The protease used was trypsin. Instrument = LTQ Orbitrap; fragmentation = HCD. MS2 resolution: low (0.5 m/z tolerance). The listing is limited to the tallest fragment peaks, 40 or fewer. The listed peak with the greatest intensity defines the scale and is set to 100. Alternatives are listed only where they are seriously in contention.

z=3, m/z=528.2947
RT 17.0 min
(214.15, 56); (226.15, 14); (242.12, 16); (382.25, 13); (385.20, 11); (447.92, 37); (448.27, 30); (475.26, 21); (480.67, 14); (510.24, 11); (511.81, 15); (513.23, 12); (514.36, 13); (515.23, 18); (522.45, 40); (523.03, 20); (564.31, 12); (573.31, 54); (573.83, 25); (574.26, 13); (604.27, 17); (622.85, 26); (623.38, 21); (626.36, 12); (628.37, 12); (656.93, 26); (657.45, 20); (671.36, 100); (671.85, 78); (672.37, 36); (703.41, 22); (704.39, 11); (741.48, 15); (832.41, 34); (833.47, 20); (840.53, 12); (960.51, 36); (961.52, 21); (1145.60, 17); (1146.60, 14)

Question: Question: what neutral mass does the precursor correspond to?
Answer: 1581.862 Da = 3 × (m/z − 1.00728).

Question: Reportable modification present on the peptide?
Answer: Modifications to report: none.

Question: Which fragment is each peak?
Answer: y3 (475.26), y4 (604.27), y5 (703.41), y6 (832.41), y7 (960.51), y7^2+ (480.67), y9 (1145.60), y9^2+ (573.31), y10^2+ (622.85), y11^2+ (671.36), y11^3+ (447.92), b2 (242.12), y9-18^2+ (564.31), a2 (214.15), b6 or b11^2+ (623.38), p-18^3+ (522.45), y5 isotope (704.39), y6 isotope (833.47), y7 isotope (961.52), y9 isotope (1146.60)

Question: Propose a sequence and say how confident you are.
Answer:
  QLPVGKKEVEHYR, almost certain

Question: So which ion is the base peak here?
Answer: m/z 671.36 is assigned as y11^2+, that is, the last 11 residues (PVGKKEVEHYR), charge 2+.